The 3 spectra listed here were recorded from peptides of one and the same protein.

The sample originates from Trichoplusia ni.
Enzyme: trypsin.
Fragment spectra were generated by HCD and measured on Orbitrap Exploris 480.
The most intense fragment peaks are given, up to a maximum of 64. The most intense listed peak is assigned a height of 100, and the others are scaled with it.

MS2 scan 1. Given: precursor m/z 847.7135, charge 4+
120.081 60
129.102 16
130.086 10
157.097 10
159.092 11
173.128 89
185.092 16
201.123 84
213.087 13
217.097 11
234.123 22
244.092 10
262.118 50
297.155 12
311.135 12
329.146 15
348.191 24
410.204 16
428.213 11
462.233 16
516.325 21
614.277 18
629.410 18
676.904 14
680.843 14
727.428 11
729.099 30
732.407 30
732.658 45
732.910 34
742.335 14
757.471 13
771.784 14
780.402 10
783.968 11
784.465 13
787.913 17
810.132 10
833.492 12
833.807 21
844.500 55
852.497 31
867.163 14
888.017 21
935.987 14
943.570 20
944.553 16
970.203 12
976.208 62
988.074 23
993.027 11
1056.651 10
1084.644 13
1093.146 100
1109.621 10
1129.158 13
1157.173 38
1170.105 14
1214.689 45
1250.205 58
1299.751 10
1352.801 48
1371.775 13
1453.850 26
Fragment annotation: [(516.325, "y5+"), (629.410, "y6+"), (757.471, "y7+"), (844.500, "y8+"), (943.570, "y9+"), (1056.651, "y10+"), (1352.801, "y13+"), (676.904, "y13++"), (1453.850, "y14+"), (727.428, "y14++"), (783.968, "y15++"), (852.497, "y16++"), (888.017, "y17++"), (944.553, "y18++"), (988.074, "y19++"), (1093.146, "y21++"), (729.099, "y21+++"), (1157.173, "y23++"), (771.784, "y23+++"), (1214.689, "y24++"), (810.132, "y24+++"), (1250.205, "y25++"), (833.807, "y25+++"), (1299.751, "y26++"), (1371.775, "y28++"), (976.208, "y30+++"), (201.123, "b2+"), (348.191, "b3+"), (462.233, "b4+"), (129.102, "y1-H2O+"), (130.086, "y1-NH3+"), (173.128, "a2+"), (157.097, "PS-CO internal"), (185.092, "PS internal"), (234.123, "FN-CO internal"), (244.092, "ADG internal"), (262.118, "FN internal"), (297.155, "PAQ internal"), (329.146, "PSGS internal"), (428.213, "PSGSV internal"), (120.081, "F immonium"), (784.465, "y15++ isotope")]
What it could be: {"TVFNPSGSVADGAPISIAHLTPAQLVSQLAARAK": "confident"}

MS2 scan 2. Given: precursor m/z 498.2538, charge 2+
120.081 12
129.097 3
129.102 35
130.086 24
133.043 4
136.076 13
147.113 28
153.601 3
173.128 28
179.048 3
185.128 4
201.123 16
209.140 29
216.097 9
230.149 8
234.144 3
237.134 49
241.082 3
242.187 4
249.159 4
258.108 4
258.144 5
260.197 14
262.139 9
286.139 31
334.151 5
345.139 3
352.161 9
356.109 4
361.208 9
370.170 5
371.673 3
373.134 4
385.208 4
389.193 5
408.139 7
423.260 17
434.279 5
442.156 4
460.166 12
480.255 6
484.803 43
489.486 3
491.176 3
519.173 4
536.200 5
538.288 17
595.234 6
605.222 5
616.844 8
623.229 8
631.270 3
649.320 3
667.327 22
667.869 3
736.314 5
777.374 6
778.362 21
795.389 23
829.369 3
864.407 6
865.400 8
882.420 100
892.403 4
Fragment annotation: [(147.113, "y1+"), (260.197, "y2+"), (423.260, "y3+"), (538.288, "y4+"), (667.327, "y5+"), (795.389, "y6+"), (882.420, "y7+"), (201.123, "b2+"), (736.314, "b6+"), (129.102, "y1-H2O+"), (130.086, "y1-NH3+"), (242.187, "y2-H2O+"), (649.320, "y5-H2O+"), (777.374, "y6-H2O+"), (778.362, "y6-NH3+"), (389.193, "y6-H2O++"), (864.407, "y7-H2O+"), (865.400, "y7-NH3+"), (173.128, "a2+"), (216.097, "SQ internal"), (258.108, "QE internal"), (345.139, "SQE internal"), (373.134, "QED internal"), (408.139, "EDY internal"), (460.166, "SQED internal"), (536.200, "QEDY internal"), (136.076, "Y immonium")]
What it could be: {"ISQEDYLK": "confident"}

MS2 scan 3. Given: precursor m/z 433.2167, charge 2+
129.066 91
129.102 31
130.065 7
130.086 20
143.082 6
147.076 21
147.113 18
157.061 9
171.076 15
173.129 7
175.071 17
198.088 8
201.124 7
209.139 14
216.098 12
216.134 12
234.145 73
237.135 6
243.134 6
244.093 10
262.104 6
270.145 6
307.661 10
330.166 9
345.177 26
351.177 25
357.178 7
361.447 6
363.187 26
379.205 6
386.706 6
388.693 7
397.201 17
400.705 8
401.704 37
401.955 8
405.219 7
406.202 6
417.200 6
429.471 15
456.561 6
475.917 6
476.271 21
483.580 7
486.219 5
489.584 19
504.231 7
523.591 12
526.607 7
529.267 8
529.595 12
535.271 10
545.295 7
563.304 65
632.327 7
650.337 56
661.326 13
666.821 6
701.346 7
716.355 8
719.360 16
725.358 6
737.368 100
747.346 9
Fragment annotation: [(147.113, "y1+"), (234.145, "y2+"), (363.187, "y3+"), (476.271, "y4+"), (563.304, "y5+"), (650.337, "y6+"), (737.368, "y7+"), (129.066, "b2+"), (216.098, "b3+"), (129.102, "y1-H2O+"), (130.086, "y1-NH3+"), (216.134, "y2-H2O+"), (345.177, "y3-H2O+"), (545.295, "y5-H2O+"), (632.327, "y6-H2O+"), (719.360, "y7-H2O+"), (198.088, "b3-H2O+"), (147.076, "SS-CO internal"), (157.061, "SS-H2O internal"), (173.129, "SL-CO internal"), (175.071, "SS internal"), (201.124, "SL internal"), (243.134, "LE internal"), (244.093, "SSS-H2O internal"), (262.104, "SSS internal"), (330.166, "SLE internal"), (417.200, "SSLE internal")]
What it could be: {"GASSSLESK": "confident"}

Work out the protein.
Serine/arginine repetitive matrix protein 1-like (LOC113503657, A0A7E5WMZ1).

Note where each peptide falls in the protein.
ISQEDYLK (453-460), GASSSLESK (466-474), TVFNPSGSVADGAPISIAHLTPAQLVSQLAARAK (624-657).

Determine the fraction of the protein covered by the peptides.
In residues: 51 of 700, or 7%.